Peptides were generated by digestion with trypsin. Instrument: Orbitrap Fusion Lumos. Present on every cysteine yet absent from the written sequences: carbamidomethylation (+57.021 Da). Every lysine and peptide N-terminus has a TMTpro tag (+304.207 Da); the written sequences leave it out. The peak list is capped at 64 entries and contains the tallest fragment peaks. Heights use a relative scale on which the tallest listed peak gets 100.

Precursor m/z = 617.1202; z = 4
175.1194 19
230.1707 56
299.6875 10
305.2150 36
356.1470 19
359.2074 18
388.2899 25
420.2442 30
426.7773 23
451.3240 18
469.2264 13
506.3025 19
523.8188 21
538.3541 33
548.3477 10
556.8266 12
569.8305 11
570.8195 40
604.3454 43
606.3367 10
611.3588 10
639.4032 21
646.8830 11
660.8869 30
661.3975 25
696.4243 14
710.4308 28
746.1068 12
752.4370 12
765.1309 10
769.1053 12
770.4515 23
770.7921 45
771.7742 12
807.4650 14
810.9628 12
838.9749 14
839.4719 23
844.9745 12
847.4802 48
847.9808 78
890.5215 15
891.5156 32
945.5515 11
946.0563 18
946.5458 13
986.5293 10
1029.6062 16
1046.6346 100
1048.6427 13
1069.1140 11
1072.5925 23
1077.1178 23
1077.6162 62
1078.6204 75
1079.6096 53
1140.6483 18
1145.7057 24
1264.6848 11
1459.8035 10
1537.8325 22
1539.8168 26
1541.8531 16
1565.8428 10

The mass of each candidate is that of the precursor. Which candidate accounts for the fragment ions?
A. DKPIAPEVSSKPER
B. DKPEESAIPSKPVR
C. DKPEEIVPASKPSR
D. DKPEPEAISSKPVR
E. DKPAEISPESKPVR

It is C, DKPEEIVPASKPSR. Count the b and y ions that match: 5 for A, 7 for B, 12 for C, 6 for D and 5 for E.

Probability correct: 99%
Labelled peaks:
175.12 y1
305.22 cleaved tag
356.15 internal PEE
359.21 y3
420.24 b1
426.78 b2^2
506.30 y11^3
523.82 y7^2
604.35 b5^2
660.89 b6^2
710.43 b7^2
807.47 y12^2
1029.61 y7-NH3
1046.63 y7
1145.71 y8